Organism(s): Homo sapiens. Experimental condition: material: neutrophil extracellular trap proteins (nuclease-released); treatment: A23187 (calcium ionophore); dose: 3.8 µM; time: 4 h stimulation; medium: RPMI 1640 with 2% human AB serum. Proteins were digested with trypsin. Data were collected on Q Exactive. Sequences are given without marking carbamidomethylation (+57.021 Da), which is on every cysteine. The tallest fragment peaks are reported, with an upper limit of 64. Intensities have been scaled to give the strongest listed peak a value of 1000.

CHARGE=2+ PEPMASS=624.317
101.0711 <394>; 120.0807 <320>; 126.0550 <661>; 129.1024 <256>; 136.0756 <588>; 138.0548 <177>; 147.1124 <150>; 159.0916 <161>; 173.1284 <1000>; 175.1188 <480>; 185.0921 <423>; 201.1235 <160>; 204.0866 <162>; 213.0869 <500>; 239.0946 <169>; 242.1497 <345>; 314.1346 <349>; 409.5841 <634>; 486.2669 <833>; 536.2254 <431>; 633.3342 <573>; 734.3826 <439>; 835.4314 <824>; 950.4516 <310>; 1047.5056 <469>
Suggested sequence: SLPDTTFPVDR (99%)
Mods: none | Monoisotopic mass: 1246.6194 Da | Intensity explained: 62% | Bond coverage: 7 of 10 | Protein match: Olfactomedin-4 (OLFM4, Q6UX06) | Location: 88-98 | Neutral mass: 1246.619 Da | Order not fixed by the main ion series: S1-L2, P8-D10
Peak assignments:
101.0711 <394> unknown; 120.0807 <320> immonium F; 126.0550 <661> unknown; 129.1024 <256> unknown; 136.0756 <588> unknown; 138.0548 <177> unknown; 147.1124 <150> unknown; 159.0916 <161> unknown; 173.1284 <1000> a2; 175.1188 <480> y1; 185.0921 <423> internal PD-CO; 201.1235 <160> b2; 204.0866 <162> unknown; 213.0869 <500> internal PD; 239.0946 <169> unknown; 242.1497 <345> unknown; 314.1346 <349> internal PDT; 409.5841 <634> unknown; 486.2669 <833> y4; 536.2254 <431> unknown; 633.3342 <573> y5; 734.3826 <439> y6; 835.4314 <824> y7; 950.4516 <310> y8; 1047.5056 <469> y9